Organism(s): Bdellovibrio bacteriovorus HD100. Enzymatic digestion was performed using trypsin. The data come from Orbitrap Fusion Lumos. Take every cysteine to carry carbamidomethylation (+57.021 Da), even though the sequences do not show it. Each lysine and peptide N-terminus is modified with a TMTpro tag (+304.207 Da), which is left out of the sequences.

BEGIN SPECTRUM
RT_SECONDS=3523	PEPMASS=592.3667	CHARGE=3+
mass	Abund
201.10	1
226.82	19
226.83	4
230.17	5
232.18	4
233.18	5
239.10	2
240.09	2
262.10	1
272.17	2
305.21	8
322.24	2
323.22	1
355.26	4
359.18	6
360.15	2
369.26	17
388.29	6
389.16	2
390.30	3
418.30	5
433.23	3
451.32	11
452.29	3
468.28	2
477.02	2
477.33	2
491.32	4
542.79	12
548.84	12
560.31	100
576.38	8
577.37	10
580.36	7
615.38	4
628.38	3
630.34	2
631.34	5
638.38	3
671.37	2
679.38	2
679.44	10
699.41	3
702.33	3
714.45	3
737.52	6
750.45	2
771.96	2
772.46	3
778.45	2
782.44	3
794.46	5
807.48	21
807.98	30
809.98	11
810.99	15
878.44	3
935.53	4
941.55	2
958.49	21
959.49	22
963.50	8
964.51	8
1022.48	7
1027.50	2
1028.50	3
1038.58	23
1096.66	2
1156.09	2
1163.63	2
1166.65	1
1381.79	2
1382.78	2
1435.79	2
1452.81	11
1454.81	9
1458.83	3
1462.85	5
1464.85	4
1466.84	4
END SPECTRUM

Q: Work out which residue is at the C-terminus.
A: K = lysine.

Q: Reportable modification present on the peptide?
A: None to report.

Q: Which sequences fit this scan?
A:
* KPFDVEK, probability 98%

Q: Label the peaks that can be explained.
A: {"1038.58": "y6", "369.26": "b1²⁺", "548.84": "b4²⁺", "451.32": "y1", "679.44": "y3", "305.21": "whole tag", "580.36": "y2", "737.52": "b1", "794.46": "y4", "491.32": "b3²⁺", "1096.66": "b4"}

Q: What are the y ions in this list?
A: y1, y2, y3, y4 and y6.

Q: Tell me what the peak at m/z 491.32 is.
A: m/z 491.32 = b3²⁺; the first 3 residues (KPF), charge 2+.

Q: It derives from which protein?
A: Putative transcriptional regulator PhoB-like (Bd0374, Q6MQT6), residues 146 to 152.